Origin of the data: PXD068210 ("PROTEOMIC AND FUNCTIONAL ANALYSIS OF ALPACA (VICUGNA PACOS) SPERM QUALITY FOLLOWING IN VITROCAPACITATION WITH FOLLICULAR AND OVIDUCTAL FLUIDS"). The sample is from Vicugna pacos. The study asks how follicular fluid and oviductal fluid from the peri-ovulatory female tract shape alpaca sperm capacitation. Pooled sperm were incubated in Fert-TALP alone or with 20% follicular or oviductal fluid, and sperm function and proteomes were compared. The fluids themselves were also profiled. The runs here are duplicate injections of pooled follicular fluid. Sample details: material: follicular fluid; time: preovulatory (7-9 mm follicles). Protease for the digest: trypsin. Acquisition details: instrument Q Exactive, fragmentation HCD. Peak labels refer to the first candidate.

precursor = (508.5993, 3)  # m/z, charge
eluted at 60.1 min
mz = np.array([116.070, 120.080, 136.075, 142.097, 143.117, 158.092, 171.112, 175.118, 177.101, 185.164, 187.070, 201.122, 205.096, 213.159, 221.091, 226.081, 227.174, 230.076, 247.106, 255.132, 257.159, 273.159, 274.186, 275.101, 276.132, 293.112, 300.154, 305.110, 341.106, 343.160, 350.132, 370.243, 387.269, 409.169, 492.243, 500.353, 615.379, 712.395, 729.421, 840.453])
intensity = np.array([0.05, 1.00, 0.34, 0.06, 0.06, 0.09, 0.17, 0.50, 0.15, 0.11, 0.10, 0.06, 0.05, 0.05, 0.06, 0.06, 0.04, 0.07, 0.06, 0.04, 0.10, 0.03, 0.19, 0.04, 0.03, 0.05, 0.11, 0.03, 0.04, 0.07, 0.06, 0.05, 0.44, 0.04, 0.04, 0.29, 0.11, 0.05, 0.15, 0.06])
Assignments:
m/z 175.118: y1
m/z 274.186: y2
m/z 387.269: y3
m/z 500.353: y4
m/z 615.379: y5
m/z 729.421: y6
m/z 171.112: b2
m/z 300.154: b3
m/z 158.092: y1-NH3
m/z 257.159: y2-NH3
m/z 370.243: y3-NH3
m/z 712.395: y6-NH3
m/z 840.453: y7-NH3
m/z 143.117: a2
m/z 177.101: internal-GF-CO
m/z 185.164: internal-LV-CO
m/z 187.070: internal-GE
m/z 205.096: internal-GF
m/z 213.159: internal-LV
m/z 221.091: internal-YG
m/z 227.174: internal-IL
m/z 230.076: internal-ND
m/z 275.101: internal-EY-H2O
m/z 276.132: internal-FQ
m/z 293.112: internal-EY
m/z 343.160: internal-NDI
m/z 350.132: internal-GEY
m/z 120.080: Imm-F
m/z 136.075: Imm-Y
Shortlist:
1. LGEYGFQNDILVR	near certain, 99%
Calculated monoisotopic mass: 1522.7780 Da
Matched intensity: 90%
Bond coverage: 8 of 12
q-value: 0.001
From protein: Albumin (ALB, A0A6I9IHM8)
Measured neutral mass: 1522.776 Da